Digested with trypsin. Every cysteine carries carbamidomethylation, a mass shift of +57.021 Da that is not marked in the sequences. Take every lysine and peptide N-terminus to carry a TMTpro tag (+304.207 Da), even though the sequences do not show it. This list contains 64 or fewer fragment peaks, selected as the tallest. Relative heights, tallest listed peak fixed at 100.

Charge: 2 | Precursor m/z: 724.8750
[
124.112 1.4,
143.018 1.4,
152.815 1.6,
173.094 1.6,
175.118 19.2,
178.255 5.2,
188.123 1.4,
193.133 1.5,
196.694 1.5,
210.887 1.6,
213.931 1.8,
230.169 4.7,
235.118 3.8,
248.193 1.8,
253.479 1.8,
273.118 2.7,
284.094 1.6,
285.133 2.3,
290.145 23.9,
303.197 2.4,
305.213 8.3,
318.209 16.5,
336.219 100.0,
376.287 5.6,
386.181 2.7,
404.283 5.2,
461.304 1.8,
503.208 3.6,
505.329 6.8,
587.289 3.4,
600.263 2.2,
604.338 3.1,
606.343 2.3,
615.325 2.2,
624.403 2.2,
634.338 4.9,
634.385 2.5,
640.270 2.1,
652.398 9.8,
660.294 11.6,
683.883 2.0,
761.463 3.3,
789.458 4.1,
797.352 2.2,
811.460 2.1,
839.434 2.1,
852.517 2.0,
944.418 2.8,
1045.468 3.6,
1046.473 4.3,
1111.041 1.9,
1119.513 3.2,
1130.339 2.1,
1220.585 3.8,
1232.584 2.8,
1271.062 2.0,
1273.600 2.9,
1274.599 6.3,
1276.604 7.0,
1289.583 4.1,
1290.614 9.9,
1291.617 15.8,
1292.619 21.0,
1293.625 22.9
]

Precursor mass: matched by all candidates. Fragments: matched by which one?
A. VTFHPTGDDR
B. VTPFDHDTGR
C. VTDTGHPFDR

A, which is VTFHPTGDDR.

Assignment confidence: 99%
Fragment ions: [(175.118, "y1"), (273.118, "y2-NH3"), (290.145, "y2"), (305.213, "cleaved tag"), (376.287, "a1"), (386.181, "int. TFH"), (404.283, "b1"), (505.329, "b2"), (624.403, "a3"), (634.385, "b3-H2O"), (652.398, "b3"), (660.294, "y6"), (761.463, "a4"), (789.458, "b4"), (797.352, "y7"), (944.418, "y8"), (1045.468, "y9"), (1046.473, "y9 isotope")]